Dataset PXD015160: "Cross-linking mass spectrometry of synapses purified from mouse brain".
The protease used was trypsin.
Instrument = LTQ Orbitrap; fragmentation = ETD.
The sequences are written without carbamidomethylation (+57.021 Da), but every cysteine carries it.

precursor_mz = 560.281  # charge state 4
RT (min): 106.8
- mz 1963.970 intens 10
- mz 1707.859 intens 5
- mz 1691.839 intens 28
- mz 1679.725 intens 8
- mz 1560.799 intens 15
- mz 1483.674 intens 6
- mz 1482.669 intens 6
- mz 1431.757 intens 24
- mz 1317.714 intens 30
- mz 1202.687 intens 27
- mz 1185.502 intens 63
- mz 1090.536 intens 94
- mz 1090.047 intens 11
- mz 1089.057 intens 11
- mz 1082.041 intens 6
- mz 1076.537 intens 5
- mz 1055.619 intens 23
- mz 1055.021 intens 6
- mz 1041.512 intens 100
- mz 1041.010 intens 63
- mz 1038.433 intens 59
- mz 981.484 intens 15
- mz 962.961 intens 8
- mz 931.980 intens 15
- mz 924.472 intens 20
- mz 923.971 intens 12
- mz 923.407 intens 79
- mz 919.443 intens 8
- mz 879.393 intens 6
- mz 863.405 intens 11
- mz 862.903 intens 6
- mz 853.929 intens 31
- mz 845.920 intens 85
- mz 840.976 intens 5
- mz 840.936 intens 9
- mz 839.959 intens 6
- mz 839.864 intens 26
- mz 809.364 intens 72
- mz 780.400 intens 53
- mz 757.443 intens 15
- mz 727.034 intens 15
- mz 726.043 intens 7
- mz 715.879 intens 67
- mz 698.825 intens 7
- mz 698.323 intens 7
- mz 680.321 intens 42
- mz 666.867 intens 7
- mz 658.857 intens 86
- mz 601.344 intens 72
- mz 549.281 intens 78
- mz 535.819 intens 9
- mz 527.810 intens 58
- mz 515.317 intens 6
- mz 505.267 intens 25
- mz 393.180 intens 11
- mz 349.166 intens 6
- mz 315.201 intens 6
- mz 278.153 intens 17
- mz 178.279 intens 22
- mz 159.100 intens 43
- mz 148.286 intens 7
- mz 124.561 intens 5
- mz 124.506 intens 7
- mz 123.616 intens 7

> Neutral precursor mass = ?
2237.095 Da, found by subtracting 1.00728 from the m/z and multiplying the difference by 4.

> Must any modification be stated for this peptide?
Yes, specifically oxidation on M2.

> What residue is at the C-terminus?
Arginine [R].

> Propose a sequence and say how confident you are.
IM[Oxidation]DRMENDFLPSLELSRR [99%]

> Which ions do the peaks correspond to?
  159.100 z1
  278.153 c2
  315.201 z2
  393.180 c3
  515.317 z4
  527.810 z9^2+
  549.281 c4
  601.344 z10^2+
  658.857 z11^2+
  680.321 c5
  698.323 c11^2+
  698.825 c11^2+ iso1
  715.879 z12^2+
  757.443 z6
  780.400 z13^2+
  809.364 c6
  845.920 z14^2+
  862.903 c14^2+
  863.405 c14^2+ iso1
  919.443 c15^2+
  923.407 c7
  923.971 z15^2+
  924.472 z15^2+ iso1
  962.961 c16^2+
  981.484 z16^2+
  1038.433 c8
  1041.010 c17^2+
  1041.512 c17^2+ iso1
  1055.619 z9+H
  1185.502 c9
  1202.687 z10+H
  1317.714 z11+H
  1431.757 z12+H
  1482.669 c12
  1483.674 c12 iso1
  1560.799 z13+H
  1691.839 z14+H

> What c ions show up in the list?
c2, c3, c4, c5, c6, c7, c8, c9, c11, c12, c14, c15, c16 and c17.

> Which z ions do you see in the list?
z1, z2, z4, z6, z9, z10, z11, z12, z13, z14, z15 and z16.

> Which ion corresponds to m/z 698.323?
The peak at m/z 698.323 belongs to c11^2+, i.e. the first 11 residues (IMDRMENDFLP), charge 2+.

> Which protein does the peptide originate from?
Inositol polyphosphate 5-phosphatase OCRL (Ocrl, Q6NVF0), residues 552 to 569.